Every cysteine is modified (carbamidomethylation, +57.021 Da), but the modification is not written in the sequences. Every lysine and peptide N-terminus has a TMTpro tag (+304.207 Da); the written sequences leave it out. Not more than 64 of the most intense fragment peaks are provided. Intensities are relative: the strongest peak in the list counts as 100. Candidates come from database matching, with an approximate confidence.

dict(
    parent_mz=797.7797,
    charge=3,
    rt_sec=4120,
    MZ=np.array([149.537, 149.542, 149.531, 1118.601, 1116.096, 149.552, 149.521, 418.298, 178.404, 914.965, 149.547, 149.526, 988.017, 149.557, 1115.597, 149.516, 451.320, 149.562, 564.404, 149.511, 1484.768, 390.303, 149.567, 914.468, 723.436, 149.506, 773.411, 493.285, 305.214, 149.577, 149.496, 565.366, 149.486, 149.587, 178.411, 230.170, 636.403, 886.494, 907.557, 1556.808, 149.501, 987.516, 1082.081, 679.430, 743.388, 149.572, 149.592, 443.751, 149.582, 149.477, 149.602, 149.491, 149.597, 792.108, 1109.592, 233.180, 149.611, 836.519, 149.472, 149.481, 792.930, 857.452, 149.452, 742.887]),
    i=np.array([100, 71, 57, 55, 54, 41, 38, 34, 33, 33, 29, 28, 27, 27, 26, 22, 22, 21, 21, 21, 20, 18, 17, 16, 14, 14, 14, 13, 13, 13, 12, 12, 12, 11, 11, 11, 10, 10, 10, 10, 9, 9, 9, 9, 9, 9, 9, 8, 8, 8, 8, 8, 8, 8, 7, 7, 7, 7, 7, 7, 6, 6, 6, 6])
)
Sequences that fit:
1. IFASIAPSIYGHEDIK + a sodium ion in place of a proton (+21.982 Da) (site open), probability 0.90
Protein: DNA replication licensing factor MCM2 (MCM2, P49736) | Location: 477-492 | Protein's organism: Homo sapiens
Labelled peaks:
ion	m/z
b1	418.298
b14^2 iso1	914.965
y1	451.320
y2	564.404
y10	1484.768
a1	390.303
b14^2	914.468
b4	723.436
whole tag	305.214
b2	565.366
b3	636.403
b6	907.557
y15^2	987.516
y3	679.430
y10^2 iso1	743.388
p-NH3^3	792.108
b5	836.519
y10^2	742.887

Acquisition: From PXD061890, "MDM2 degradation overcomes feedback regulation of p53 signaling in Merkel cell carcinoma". Sample species: Homo sapiens. Digestion enzyme: trypsin. The spectra come from Orbitrap Fusion Lumos, and fragmentation was by HCD.